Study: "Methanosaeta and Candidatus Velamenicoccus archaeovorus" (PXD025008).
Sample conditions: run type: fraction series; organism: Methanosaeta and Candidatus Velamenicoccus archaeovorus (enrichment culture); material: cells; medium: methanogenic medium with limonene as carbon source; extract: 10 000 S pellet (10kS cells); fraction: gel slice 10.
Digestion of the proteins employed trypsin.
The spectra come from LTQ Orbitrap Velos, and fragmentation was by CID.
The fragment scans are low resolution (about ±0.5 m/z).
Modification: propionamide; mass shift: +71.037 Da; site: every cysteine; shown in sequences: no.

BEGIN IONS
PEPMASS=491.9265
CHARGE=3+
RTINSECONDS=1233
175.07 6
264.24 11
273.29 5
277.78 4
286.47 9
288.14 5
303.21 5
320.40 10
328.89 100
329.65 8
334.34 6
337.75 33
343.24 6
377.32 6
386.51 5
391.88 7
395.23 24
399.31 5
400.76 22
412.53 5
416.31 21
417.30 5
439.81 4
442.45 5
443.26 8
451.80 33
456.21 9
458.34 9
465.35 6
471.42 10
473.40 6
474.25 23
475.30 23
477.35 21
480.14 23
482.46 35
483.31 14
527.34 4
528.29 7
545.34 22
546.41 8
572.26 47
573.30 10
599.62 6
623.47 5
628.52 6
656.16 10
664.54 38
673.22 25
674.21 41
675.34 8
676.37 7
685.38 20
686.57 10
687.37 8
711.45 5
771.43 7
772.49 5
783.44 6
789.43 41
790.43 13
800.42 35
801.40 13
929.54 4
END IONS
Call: TGRQEIDEELRK (99%)
Molecular formula: C60H104N20O23
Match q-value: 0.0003
Measured neutral mass: 1472.758 Da
What each peak is: 572.26 (b5), 789.43 (y6), 674.21 (y5), 664.54 (b11²⁺), 800.42 (b7), 337.75 (y5²⁺), 451.80 (y7²⁺), 395.23 (y6²⁺), 400.76 (b7²⁺), 545.34 (y4), 416.31 (y3), 685.38 (b6), 801.40 (b7 M+1), 790.43 (y6 M+1), 573.30 (b5 M+1), 686.57 (b6 M+1), 458.34 (y11³⁺), 456.21 (b8-H2O²⁺), 546.41 (y4 M+1), 675.34 (y5 M+1), 443.26 (b4), 528.29 (y4-NH3), 771.43 (y6-H2O), 343.24 (b6²⁺), 465.35 (b8²⁺), 273.29 (y4²⁺), 417.30 (y3 M+1), 399.31 (y3-NH3), 303.21 (y2), 527.34 (y4-H2O), 929.54 (b8)